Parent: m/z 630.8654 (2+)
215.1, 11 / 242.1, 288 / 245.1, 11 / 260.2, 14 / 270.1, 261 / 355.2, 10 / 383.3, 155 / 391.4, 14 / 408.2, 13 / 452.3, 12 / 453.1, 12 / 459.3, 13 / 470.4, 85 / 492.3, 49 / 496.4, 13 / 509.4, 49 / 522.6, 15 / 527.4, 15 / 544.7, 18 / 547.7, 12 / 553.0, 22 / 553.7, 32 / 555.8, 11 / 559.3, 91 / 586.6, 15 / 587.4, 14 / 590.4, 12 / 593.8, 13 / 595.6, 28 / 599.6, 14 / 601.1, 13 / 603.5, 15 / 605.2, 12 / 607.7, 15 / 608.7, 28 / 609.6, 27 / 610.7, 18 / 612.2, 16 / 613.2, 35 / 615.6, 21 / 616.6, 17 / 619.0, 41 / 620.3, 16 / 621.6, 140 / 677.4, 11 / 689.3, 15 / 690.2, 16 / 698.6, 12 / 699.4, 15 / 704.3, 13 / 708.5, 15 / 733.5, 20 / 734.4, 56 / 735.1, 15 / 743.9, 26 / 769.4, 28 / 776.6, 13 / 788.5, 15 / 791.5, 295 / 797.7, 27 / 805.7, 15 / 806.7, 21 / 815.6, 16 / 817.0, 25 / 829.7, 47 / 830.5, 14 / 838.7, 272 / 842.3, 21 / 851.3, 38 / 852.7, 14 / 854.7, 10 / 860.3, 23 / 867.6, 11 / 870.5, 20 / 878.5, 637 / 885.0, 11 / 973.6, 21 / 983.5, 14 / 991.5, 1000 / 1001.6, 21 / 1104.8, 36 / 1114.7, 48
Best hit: (+57.02)-VLISGIETMIK (0.80); alternatively something unlisted (0.20)
Peak assignments: 242.1 a(2) or y(2)-18; 270.1 b(2); 383.3 b(3); 470.4 b(4); 492.3 y(4); 509.4 b(5)-18; 553.0 y(10)^2; 621.6 precursor-18^2; 734.4 y(6); 769.4 b(7); 791.5 y(7); 870.5 b(8); 878.5 y(8); 991.5 y(9); 1001.6 b(9); 1114.7 b(10)

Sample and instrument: The sample was sourced from Bacillus subtilis subsp. subtilis str. 168. Sample details: strain: 168 trp+; material: cells; extract: Lys-C digest; method: LTQ Orbitrap Elite, CID. Note that fragmentation was by CID. Expect fragment mass errors of up to 0.5 m/z.